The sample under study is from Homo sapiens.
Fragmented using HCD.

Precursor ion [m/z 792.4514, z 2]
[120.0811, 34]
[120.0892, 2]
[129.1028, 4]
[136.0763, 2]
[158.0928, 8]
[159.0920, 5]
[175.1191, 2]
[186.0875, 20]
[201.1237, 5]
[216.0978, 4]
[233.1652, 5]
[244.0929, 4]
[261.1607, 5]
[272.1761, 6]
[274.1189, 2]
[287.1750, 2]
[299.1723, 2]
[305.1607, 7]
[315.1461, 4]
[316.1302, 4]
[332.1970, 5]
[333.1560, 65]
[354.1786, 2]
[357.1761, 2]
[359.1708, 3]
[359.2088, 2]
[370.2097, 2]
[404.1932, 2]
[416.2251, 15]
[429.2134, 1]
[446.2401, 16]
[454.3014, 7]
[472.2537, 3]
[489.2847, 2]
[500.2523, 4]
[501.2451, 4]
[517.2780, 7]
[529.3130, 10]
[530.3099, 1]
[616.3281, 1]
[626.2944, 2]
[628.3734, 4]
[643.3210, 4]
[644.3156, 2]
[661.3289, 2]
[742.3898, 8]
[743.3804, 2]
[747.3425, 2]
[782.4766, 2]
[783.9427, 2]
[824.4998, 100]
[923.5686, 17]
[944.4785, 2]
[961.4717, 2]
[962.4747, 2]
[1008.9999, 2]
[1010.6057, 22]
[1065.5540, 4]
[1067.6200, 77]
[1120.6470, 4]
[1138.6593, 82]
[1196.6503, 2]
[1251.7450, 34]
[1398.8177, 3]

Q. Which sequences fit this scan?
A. NAFLAGSVPVVLGPSR
Posterior probability: 99%

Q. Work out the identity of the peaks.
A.
175.12 y1
416.23 y4
529.31 y5
628.37 y6
824.50 y8
923.57 y9
1010.61 y10
1067.62 y11
1138.66 y12
1251.75 y13
1398.82 y14
186.09 b2
333.16 b3
446.24 b4
517.28 b5
661.33 b7
1120.65 y12-H2O
315.15 b3-H2O
316.13 b3-NH3
429.21 b4-NH3
500.25 b5-NH3
643.32 b7-H2O
742.39 b8-H2O
743.38 b8-NH3
158.09 a2
305.16 a3
489.28 a5
783.94 prec-NH3^2
216.10 int(AGS)
233.17 int(FL-CO)
261.16 int(FL)
332.20 int(AFL)
120.08 Imm-F

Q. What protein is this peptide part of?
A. 4-galactosyl-N-acetylglucosaminide 3-alpha-L-fucosyltransferase 9 (FUT9, Q9Y231), residues 259 to 274.

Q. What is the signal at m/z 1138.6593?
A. That's y12 at m/z 1138.6593, in other words the last 12 residues (AGSVPVVLGPSR), charge 1+.